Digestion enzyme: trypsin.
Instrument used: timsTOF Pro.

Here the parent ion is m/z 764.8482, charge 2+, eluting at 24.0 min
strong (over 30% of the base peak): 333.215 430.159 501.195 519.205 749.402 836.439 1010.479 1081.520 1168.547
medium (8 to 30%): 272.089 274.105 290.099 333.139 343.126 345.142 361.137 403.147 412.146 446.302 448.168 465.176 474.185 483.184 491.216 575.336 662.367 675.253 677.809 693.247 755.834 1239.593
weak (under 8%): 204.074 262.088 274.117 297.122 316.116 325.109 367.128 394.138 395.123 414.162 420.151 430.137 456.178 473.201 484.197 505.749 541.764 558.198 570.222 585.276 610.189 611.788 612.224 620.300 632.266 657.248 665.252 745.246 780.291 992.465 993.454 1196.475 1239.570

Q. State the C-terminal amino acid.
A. Lysine, K.

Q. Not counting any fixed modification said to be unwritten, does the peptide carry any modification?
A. Yes. Mods: propionamide on C7.

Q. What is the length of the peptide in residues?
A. Its length is 15 residues.

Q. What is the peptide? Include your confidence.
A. SSDASAC(pam)SSSEISVK (prob. 0.99)

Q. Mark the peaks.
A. internal-C(pam)S 262.09, b3-H2O 272.09, internal-SDA 274.11, b3 290.10, a4 333.14, y3 333.22, b4-H2O 343.13, internal-DASA 345.14, b4 361.14, b5-H2O 430.16, y4 446.30, b5 448.17, b6-H2O 501.20, y9^2+ 505.75, b6 519.21, y5 575.34, y12-NH3^2+ 611.79, y12^2+ 620.30, y6 662.37, a7 665.25, b7-H2O 675.25, y13^2+ 677.81, b7 693.25, y7 749.40, precursor-H2O^2+ 755.83, b8 780.29, y8 836.44, y9-H2O 992.47, y9-NH3 993.45, y9 1010.48, y10 1081.52, y11 1168.55, b12 1196.48, y12 1239.59

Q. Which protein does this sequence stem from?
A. Isoform 5 of cAMP-dependent protein kinase catalytic subunit beta (PRKACB, P22694-5), residues 6 to 20.

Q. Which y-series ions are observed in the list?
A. y3, y4, y5, y6, y7, y8, y9, y10, y11, y12 and y13.

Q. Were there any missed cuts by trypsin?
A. None present.

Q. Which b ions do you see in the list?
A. b3, b4, b5, b6, b7, b8 and b12.